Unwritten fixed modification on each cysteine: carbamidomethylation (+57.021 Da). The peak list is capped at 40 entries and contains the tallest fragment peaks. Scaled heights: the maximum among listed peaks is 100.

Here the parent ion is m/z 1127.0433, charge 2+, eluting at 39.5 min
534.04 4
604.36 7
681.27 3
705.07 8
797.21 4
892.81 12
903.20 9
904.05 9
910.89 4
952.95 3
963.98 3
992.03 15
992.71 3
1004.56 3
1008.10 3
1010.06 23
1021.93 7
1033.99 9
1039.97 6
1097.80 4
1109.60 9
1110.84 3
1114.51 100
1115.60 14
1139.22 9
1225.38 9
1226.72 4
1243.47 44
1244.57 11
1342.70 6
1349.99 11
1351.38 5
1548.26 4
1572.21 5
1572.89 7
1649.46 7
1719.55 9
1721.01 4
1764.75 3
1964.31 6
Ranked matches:
* VSYAIFS(fo)DVEPNPTTDTVNR, fairly confident
Modified residues: formylation on S7
Calculated monoisotopic mass: 2252.0597 Da
Precursor mass error: +5.5 ppm
Backbone bonds with an ion: 9 of 19
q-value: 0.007
From protein: Aldehyde-alcohol dehydrogenase (C8U37_1337, A0A2T5I843)
Taxon: Trichococcus patagoniensis
Assigned peaks:
534.04 4 b5
604.36 7 n/a
681.27 3 b6
705.07 8 y6
797.21 4 n/a
892.81 12 n/a
903.20 9 y8
904.05 9 n/a
910.89 4 n/a
952.95 3 n/a
963.98 3 n/a
992.03 15 b9-H2O
992.71 3 n/a
1004.56 3 n/a
1008.10 3 n/a
1010.06 23 b9
1021.93 7 n/a
1033.99 9 y18²⁺
1039.97 6 n/a
1097.80 4 n/a
1109.60 9 n/a
1110.84 3 n/a
1114.51 100 y10
1115.60 14 y10 M+1
1139.22 9 b10
1225.38 9 y11-H2O
1226.72 4 n/a
1243.47 44 y11
1244.57 11 y11 M+1
1342.70 6 n/a
1349.99 11 n/a
1351.38 5 n/a
1548.26 4 b14
1572.21 5 n/a
1572.89 7 n/a
1649.46 7 b15
1719.55 9 y15
1721.01 4 n/a
1764.75 3 b16
1964.31 6 n/a

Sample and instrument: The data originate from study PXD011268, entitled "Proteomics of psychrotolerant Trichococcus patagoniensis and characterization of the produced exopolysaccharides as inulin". Sample organism: Trichococcus patagoniensis. Sample conditions: strain: DSM 18806T; material: cells; treatment: growth at 30 °C; extract: French press lysate, in-gel tryptic digest; fraction: gel slice a. Enzyme used for proteolysis: trypsin. Instrument used: LTQ Orbitrap. Fragmentation used: CID. Expect fragment mass errors of up to 0.5 m/z.